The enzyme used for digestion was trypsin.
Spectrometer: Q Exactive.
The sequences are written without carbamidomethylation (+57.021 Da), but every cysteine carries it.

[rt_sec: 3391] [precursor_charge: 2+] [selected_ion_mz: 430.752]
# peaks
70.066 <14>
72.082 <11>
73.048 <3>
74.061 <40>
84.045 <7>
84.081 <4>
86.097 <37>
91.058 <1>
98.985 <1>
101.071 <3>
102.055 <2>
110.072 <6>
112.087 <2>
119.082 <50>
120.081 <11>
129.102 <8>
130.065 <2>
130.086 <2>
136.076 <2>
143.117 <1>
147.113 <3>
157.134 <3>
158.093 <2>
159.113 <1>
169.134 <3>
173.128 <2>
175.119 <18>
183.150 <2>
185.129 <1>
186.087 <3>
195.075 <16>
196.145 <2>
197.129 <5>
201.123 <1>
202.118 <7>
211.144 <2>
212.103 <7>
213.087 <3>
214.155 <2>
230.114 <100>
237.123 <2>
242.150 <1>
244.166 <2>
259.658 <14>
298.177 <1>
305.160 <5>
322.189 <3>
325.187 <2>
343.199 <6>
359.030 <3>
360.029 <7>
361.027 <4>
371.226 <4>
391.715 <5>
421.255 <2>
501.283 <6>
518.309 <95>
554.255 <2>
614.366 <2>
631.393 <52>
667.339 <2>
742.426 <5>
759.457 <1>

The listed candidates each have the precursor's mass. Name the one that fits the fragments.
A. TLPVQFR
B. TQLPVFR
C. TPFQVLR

B, i.e. TQLPVFR. Tally of matched b and y ions: 3 for A, 9 for B and 2 for C.

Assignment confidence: 0.99
Identified fragments: 70.066 is P immonium, 72.082 is V immonium, 74.061 is a(1), 84.045 is Q-NH3 immonium, 86.097 is L/I immonium, 101.071 is Q immonium, 112.087 is R-NH3 immonium, 120.081 is F immonium, 158.093 is y(1)-NH3, 169.134 is internal-PV-CO, 175.119 is y(1), 183.150 is internal-LP-CO, 197.129 is internal-PV, 202.118 is a(2), 211.144 is internal-LP, 212.103 is b(2)-H2O, 213.087 is b(2)-NH3, 214.155 is internal-QL-CO, 230.114 is b(2), 242.150 is internal-QL, 259.658 is y(4) 2+, 305.160 is y(2)-NH3, 322.189 is y(2), 325.187 is b(3)-H2O, 343.199 is b(3), 421.255 is y(3), 501.283 is y(4)-NH3, 518.309 is y(4), 614.366 is y(5)-NH3, 631.393 is y(5), 742.426 is y(6)-NH3, 759.457 is y(6)